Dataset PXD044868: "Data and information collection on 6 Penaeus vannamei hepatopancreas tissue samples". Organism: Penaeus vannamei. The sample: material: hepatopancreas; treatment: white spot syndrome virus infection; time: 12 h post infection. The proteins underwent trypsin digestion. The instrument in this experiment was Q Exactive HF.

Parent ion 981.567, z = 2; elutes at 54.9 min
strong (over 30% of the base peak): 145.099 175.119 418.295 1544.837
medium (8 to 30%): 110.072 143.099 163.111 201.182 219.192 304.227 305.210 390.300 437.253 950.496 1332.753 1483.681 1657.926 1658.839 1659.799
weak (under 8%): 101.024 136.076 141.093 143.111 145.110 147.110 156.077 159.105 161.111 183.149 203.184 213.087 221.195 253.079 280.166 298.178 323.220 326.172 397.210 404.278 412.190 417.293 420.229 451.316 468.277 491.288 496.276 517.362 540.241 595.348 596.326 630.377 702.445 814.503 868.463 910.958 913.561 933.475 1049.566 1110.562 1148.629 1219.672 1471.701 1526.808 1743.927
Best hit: [+304.2054]-LPDLAVVPISISYDR (high)
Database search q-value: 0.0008
Protein: Putative dihydroxyacetone phosphate acyltransferase (C7M84_017167, A0A423SKW9)
Precursor neutral mass: 1961.119 Da
Order not fixed by the main ion series: P2-D3, P8-I11, S12-D14
Matched peaks:
mz,ion
136.076,imm Y
175.119,y1
213.087,int PD
280.166,int PIS-H2O
298.178,int PIS
326.172,int PDL
390.300,a1
397.210,int PDLA
418.295,b1
496.276,int PDLAV
540.241,y4
595.348,int PDLAVV
630.377,b3
814.503,b5
913.561,b6
933.475,y8-NH3
950.496,y8
1049.566,y9
1148.629,y10
1219.672,y11
1332.753,y12
1526.808,y14-H2O
1544.837,y14